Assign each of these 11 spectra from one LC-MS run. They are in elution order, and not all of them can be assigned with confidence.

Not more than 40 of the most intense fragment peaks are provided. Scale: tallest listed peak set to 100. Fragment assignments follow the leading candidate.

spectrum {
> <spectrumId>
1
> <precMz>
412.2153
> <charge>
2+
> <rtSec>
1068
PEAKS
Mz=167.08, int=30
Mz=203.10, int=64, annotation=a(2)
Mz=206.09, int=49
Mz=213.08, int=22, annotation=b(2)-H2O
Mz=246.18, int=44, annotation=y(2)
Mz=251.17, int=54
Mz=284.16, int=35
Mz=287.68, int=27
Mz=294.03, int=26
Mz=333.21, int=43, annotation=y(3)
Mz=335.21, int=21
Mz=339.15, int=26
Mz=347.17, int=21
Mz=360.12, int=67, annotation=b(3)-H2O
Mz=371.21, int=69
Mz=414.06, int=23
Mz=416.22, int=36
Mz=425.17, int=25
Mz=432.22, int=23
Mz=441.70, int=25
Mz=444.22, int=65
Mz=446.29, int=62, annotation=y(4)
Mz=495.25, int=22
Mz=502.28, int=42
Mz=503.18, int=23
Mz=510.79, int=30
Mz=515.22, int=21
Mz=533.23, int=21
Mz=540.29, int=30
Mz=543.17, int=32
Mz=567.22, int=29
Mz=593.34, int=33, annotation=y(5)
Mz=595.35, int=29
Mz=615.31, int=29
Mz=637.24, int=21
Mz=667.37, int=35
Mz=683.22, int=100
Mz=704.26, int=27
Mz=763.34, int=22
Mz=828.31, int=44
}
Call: ETM[+15.9949]LSVK
How sure: 98%
Other possibilities: none

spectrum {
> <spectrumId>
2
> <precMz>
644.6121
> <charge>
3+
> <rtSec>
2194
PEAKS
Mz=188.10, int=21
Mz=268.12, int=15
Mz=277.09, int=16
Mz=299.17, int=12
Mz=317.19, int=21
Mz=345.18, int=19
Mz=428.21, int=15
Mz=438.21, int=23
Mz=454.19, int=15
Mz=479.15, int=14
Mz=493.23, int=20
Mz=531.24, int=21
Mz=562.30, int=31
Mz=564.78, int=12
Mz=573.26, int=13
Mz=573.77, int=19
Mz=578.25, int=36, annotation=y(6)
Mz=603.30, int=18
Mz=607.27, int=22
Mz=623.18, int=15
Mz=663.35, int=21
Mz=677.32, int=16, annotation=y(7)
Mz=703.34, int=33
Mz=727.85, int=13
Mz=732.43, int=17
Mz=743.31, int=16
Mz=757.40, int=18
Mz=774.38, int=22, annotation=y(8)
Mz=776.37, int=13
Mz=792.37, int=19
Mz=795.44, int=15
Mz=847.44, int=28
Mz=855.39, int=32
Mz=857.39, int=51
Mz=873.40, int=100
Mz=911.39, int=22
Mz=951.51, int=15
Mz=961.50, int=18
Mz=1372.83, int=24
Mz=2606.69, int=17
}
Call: DSM[+15.9949]EVQWHEPVSDGGSR
How sure: 60%
Other possibilities: other - 40%

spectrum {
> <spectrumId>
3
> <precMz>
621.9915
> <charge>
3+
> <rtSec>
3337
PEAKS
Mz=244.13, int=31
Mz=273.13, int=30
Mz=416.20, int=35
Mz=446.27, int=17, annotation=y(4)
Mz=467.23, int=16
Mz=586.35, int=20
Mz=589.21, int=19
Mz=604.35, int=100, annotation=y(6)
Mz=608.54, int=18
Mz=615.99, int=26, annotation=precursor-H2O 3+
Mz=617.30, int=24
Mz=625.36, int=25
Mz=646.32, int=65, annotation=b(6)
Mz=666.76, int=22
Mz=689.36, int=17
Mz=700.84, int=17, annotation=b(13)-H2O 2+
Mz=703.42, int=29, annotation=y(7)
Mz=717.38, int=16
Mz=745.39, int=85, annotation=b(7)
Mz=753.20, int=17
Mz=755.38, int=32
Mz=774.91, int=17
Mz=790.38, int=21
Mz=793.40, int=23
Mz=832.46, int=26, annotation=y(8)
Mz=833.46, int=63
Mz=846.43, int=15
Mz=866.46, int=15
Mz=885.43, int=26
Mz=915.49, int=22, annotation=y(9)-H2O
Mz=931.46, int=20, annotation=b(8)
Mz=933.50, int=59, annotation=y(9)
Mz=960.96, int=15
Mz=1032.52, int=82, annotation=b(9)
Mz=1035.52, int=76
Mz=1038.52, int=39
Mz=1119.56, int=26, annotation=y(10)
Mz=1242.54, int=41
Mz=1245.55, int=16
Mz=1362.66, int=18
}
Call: RETSTAVWTEVSATVAR
How sure: 90%
Other possibilities: none

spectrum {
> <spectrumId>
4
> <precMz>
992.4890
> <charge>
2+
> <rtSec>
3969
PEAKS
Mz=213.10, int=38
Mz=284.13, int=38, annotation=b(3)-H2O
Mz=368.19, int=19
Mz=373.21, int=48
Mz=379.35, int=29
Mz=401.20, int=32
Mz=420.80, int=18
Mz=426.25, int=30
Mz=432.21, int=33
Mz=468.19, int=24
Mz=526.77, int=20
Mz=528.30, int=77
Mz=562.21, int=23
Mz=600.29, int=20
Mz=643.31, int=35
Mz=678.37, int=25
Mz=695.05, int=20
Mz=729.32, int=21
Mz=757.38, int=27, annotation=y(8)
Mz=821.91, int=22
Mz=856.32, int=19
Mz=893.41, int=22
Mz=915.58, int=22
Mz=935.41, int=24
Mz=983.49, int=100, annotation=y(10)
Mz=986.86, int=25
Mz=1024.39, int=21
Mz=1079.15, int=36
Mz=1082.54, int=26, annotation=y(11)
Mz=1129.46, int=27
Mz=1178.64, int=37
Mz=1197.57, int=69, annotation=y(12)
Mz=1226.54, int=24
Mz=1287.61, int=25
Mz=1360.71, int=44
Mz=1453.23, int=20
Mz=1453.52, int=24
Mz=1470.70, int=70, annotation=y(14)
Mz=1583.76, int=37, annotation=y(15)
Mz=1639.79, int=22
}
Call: ETAVLSWDVPENDGGAPVK
How sure: 90%
Other possibilities: none

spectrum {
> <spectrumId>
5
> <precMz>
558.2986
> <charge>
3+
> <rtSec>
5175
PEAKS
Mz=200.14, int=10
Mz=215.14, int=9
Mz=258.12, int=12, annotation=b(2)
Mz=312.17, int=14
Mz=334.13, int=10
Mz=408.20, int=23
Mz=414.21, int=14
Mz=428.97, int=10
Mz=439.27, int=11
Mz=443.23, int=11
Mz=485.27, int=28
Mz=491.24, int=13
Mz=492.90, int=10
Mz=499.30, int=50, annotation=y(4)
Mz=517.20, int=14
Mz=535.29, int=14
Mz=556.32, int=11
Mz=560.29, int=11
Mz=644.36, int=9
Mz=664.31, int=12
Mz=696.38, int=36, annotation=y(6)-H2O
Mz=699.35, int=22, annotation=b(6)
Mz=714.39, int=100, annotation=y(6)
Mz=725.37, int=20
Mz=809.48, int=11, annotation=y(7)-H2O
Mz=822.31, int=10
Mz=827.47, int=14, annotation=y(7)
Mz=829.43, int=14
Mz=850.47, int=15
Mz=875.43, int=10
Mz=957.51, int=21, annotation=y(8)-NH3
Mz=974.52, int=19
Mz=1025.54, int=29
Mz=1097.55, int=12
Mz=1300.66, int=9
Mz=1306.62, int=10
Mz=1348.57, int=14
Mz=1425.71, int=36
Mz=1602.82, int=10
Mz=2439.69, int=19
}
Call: WALDNVFLNTPNLR
How sure: 90%
Other possibilities: none

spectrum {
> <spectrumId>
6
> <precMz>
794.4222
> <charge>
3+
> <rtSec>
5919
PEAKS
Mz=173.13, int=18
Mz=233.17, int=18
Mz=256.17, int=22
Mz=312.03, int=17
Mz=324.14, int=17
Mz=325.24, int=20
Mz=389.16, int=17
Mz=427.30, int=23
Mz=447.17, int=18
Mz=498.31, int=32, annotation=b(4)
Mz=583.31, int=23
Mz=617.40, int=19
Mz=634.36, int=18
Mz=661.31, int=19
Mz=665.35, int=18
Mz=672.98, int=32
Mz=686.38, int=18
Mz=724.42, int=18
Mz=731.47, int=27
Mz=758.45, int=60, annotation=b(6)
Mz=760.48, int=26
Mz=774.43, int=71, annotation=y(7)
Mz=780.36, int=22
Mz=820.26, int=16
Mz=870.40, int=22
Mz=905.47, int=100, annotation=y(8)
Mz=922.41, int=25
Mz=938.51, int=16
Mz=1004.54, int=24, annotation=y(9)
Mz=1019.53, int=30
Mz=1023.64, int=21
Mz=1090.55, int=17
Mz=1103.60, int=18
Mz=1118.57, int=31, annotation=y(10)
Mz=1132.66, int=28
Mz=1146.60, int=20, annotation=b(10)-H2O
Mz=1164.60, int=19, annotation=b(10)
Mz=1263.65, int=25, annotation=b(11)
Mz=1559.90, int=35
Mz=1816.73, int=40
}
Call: RDILFLFDGSVNVMGQFPAVR
How sure: 90%
Other possibilities: none

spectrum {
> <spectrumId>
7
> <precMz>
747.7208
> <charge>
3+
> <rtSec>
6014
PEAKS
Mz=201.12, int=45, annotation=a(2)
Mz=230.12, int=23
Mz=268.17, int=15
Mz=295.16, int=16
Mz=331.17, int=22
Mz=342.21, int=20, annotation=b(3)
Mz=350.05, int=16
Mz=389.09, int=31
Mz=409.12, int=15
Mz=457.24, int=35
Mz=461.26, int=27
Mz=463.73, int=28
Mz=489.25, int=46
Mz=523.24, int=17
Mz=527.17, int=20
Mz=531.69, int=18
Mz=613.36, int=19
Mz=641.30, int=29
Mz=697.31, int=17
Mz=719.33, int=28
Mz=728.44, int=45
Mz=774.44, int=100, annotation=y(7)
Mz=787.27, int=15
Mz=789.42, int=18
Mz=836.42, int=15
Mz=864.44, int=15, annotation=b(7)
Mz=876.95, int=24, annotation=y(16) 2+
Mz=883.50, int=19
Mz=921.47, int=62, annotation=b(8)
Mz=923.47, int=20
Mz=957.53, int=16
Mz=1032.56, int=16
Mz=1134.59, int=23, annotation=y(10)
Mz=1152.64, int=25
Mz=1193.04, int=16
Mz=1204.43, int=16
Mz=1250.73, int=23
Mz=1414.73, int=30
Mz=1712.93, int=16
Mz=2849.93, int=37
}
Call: DILFLFDGSVNVM[+15.9949]GQFPAVR
How sure: 80%
Other possibilities: other - 20%

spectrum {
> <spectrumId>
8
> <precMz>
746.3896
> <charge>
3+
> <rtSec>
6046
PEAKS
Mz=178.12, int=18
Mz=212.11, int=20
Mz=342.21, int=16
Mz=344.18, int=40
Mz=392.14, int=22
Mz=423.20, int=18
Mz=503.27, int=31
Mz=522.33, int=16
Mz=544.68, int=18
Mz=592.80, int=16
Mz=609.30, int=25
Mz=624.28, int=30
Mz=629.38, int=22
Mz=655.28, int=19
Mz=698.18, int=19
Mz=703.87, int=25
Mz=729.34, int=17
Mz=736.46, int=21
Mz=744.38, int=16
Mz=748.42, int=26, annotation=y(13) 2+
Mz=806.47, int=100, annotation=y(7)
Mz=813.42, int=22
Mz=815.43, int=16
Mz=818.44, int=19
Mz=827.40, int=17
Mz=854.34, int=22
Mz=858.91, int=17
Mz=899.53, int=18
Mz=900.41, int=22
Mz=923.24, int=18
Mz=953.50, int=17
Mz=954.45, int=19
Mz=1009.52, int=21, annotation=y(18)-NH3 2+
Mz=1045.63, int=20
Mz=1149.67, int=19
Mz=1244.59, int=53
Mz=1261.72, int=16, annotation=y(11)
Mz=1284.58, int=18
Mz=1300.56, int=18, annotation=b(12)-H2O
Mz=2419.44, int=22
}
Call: DSPNVQTSFLDNIATLNIFK
How sure: 60%
Other possibilities: other - 40%

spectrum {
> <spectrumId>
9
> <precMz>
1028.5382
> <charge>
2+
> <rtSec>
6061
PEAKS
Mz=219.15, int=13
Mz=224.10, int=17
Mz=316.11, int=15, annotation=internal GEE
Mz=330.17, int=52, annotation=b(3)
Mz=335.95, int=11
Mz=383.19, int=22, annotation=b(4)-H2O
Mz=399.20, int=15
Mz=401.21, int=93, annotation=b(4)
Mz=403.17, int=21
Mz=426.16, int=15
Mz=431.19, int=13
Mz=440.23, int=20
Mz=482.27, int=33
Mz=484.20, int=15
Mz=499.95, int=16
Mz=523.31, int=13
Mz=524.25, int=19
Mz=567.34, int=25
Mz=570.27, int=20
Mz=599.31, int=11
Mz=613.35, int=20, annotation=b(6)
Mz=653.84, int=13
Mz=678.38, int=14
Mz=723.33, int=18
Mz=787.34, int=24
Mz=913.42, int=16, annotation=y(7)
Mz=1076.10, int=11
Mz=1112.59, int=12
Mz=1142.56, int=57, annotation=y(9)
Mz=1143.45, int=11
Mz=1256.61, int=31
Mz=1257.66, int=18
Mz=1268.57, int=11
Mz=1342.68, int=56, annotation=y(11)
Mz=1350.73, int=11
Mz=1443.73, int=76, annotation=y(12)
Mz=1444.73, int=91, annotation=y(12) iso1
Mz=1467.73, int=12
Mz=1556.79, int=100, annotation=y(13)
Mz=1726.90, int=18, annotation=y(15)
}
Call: SLEAVITSLTQGEEYLFR
How sure: 90%
Other possibilities: none

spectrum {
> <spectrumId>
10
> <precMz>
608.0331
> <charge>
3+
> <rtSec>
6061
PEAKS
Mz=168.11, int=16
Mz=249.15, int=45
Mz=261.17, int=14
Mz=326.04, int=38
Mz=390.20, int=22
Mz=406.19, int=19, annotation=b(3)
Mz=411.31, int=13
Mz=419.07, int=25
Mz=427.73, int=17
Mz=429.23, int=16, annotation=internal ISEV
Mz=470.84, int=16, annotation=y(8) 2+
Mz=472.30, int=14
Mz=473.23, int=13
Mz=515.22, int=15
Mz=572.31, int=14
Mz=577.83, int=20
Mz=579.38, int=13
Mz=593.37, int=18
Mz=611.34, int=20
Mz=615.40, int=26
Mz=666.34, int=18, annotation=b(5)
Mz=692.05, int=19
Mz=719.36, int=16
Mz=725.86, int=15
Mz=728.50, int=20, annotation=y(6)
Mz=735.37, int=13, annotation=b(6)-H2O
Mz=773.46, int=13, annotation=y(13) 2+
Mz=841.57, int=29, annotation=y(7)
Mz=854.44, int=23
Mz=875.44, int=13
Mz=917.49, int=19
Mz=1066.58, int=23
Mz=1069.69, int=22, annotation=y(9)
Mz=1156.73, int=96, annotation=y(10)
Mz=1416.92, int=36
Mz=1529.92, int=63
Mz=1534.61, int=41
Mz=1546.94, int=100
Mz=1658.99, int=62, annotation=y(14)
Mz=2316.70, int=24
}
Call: YLEFISEVIIQVLKK
How sure: 99%
Other possibilities: none

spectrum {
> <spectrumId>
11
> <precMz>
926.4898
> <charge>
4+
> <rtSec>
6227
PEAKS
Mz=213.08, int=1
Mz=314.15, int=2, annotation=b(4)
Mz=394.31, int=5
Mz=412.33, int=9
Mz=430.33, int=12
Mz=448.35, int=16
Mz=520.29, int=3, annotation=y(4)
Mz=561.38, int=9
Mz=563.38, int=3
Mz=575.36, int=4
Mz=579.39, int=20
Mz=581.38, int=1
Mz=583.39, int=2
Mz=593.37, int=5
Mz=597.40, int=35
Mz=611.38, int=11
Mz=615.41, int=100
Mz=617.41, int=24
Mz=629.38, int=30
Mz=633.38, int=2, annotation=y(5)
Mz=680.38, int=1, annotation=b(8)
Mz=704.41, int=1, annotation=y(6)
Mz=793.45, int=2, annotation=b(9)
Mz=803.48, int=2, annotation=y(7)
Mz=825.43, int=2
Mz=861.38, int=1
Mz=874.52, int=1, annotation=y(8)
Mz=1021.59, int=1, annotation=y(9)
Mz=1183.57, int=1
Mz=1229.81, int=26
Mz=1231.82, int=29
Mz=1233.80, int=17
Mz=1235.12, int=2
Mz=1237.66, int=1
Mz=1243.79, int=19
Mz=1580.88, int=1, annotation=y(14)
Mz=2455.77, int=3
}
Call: QGGAVPIGIGIGNADISEMQTISFIPDFAVAIPTFR
How sure: 90%
Other possibilities: none

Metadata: Organism of origin: Rattus norvegicus. The study compares decellularization protocols for rat diaphragms using 1% or 0.1% sodium dodecyl sulfate or 4% sodium deoxycholate, applied by orbital shaking or retrograde perfusion through the vena cava. Decellularized matrices were assessed by DNA quantification, biomechanics, histology, electron microscopy and proteomics. The protease here was trypsin. The data come from impact II.